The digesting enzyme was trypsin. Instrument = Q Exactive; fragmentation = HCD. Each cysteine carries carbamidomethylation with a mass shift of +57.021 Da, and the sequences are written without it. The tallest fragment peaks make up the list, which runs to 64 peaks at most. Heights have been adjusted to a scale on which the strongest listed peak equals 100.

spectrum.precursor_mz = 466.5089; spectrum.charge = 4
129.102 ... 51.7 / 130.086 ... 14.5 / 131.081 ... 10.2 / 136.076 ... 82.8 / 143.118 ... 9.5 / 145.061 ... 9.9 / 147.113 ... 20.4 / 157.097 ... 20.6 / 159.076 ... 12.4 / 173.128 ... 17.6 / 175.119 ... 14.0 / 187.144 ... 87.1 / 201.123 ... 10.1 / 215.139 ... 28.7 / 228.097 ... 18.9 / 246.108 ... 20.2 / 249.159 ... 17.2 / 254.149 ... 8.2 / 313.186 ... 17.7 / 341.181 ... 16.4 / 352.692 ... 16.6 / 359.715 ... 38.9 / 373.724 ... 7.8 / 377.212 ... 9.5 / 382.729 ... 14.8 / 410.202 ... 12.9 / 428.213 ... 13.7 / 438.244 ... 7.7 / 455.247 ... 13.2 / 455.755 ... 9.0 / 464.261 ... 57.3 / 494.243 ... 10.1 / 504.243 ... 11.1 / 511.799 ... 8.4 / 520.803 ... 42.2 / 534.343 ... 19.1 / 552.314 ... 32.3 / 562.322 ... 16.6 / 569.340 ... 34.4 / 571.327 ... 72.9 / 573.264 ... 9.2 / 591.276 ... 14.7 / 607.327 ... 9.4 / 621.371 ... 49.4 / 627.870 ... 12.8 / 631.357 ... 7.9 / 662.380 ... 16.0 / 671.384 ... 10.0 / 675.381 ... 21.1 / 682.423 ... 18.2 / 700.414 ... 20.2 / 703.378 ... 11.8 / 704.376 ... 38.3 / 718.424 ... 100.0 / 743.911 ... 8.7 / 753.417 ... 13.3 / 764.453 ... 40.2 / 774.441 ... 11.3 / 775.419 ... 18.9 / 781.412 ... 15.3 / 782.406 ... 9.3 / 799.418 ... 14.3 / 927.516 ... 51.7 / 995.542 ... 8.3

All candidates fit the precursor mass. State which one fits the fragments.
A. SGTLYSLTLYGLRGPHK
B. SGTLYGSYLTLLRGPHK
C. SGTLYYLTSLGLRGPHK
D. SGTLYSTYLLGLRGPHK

Option A. Matched b and y ions per candidate: 12 for A, 5 for B, 7 for C and 8 for D.

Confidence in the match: confident, 99%
Annotated peaks:
y1	147.113
y4	438.244
y7	764.453
y7^2	382.729
y8	927.516
y8^2	464.261
y9^2	520.803
y10^2	571.327
y11^2	627.870
y12^2	671.384
b2	145.061
b3	246.108
y1-H2O	129.102
y1-NH3	130.086
y10-H2O^2	562.322
y12-H2O^2	662.380
y13-H2O^2	743.911
b3-H2O	228.097
b4-H2O	341.181
b5-H2O	504.243
b6-H2O	591.276
int. GT-CO	131.081
int. GT	159.076
int. SL-CO	173.128
int. TL-CO	187.144
int. SL	201.123
int. TL	215.139
immonium Y	136.076
Probably mixed in: KQVVNIPSFIVR (3+, m/z 467.29): y1 175.119, y4 534.343, b5 569.340, y5 621.371, b6 682.423, y6 718.424